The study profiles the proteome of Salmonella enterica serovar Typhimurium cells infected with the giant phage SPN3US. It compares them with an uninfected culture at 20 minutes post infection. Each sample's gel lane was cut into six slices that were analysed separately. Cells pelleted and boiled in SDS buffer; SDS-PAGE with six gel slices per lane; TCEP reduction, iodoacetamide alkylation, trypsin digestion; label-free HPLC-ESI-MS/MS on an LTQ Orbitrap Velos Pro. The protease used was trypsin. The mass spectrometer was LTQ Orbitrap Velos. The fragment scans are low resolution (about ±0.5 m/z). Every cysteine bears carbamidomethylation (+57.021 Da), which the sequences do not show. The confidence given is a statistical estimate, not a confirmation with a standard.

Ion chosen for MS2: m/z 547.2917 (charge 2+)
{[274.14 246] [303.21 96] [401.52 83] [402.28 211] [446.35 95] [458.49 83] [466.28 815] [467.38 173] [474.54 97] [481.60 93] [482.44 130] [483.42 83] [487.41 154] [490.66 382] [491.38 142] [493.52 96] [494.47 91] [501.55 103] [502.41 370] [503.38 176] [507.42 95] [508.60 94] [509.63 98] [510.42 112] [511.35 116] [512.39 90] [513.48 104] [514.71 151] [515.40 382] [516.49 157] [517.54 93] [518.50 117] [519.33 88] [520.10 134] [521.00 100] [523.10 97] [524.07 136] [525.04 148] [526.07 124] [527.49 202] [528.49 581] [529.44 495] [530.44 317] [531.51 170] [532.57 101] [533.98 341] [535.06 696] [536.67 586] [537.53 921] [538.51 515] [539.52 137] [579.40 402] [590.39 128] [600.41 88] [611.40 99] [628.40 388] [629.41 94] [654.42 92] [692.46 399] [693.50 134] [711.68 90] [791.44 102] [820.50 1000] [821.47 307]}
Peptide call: ICQLIYQR - 0.99
Modified residues: only the fixed ones
Calculated mass: 1092.5750 Da
Precursor error: -5.6 ppm
Matched intensity: 34%
Backbone bonds with an ion: 5 of 7
Fragment ions:
303.21 → y2+ +QR
466.28 → y3+ +Y
579.40 → y4+ +I
692.46 → y5+ +L
820.50 → y6+ +Q
274.14 → b2+ +IC
402.28 → b3+ +Q
515.40 → b4+ +L
628.40 → b5+ +I
791.44 → b6+ +Y
611.40 → b5-NH3+
467.38 → y3+ 13C
516.49 → b4+ 13C
629.41 → b5+ 13C
693.50 → y5+ 13C
821.47 → y6+ 13C